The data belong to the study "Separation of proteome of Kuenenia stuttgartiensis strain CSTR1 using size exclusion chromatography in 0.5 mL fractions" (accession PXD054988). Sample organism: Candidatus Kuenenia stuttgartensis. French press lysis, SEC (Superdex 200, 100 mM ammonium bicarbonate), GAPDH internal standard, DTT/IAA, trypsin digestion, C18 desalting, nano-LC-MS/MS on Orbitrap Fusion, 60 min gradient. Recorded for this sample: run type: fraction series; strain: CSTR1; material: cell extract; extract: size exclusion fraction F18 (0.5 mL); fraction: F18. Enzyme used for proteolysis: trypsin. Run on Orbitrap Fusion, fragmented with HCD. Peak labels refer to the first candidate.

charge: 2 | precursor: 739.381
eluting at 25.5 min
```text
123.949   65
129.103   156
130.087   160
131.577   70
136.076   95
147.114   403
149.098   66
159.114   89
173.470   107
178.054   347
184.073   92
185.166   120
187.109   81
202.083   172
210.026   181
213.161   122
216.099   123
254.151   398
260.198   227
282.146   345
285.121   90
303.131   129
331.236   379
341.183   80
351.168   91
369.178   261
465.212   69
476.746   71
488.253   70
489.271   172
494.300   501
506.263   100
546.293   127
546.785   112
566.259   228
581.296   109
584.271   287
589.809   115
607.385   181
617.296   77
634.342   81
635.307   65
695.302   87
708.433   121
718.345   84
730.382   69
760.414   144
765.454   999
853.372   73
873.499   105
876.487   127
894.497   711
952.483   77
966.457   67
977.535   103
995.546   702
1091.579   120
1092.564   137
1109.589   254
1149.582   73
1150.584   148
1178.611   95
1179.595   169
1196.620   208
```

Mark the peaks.
147.114 → y1
260.198 → y2
331.236 → y3
494.300 → y4
607.385 → y5
708.433 → y6
765.454 → y7
894.497 → y8
995.546 → y9
1109.589 → y10
1196.620 → y11
282.146 → b3
369.178 → b4
584.271 → b6
129.103 → y1-H2O
130.087 → y1-NH3
876.487 → y8-H2O
977.535 → y9-H2O
489.271 → y9-H2O 2+
1091.579 → y10-H2O
1092.564 → y10-NH3
546.293 → y10-H2O 2+
546.785 → y10-NH3 2+
1178.611 → y11-H2O
1179.595 → y11-NH3
589.809 → y11-H2O 2+
351.168 → b4-H2O
465.212 → b5-H2O
566.259 → b6-H2O
695.302 → b7-H2O
853.372 → b9-H2O
966.457 → b10-H2O
254.151 → a3
341.183 → a4
730.382 → parent-H2O 2+
159.114 → int. VS-CO
184.073 → int. SN-H2O
187.109 → int. VS
202.083 → int. SN
216.099 → int. NT
285.121 → int. SNT-H2O
303.131 → int. SNT
136.076 → imm. Y

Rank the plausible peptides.
[-17.0265]-QAVSNTEGTIYAIK
How sure: 99%